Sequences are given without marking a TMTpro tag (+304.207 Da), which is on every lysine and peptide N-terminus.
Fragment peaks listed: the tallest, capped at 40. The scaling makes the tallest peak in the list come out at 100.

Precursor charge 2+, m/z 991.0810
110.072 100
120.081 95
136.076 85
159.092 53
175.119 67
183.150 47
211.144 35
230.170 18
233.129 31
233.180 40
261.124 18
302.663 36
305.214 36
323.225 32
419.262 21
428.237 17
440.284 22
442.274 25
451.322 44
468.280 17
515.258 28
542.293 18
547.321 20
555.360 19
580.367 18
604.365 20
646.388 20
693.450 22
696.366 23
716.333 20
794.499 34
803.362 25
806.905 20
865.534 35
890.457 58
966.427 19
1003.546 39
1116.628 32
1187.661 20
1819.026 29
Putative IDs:
1. NQVEDLLATLEK - 0.99
Chemical formula: C75[13C]14H151N17[15N]4O28 | Precursor mass error: +4.3 ppm | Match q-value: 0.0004 | Protein match: Nicastrin (Ncstn, P57716) | Neutral mass: 1980.147 Da
Matched peaks: y1 451.322; y2 580.367; y3 693.450; y4 794.499; y5 865.534; b1 419.262; b2 547.321; b3 646.388; b5 890.457; b6 1003.546; b7 1116.628; b8 1187.661; whole tag 305.214

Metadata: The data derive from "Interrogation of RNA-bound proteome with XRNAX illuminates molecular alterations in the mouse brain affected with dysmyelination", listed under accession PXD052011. The sample was taken from Mus musculus. Recorded for this sample: material: whole brain. Digestion was done with trypsin. Acquisition details: instrument Q Exactive HF-X, fragmentation HCD.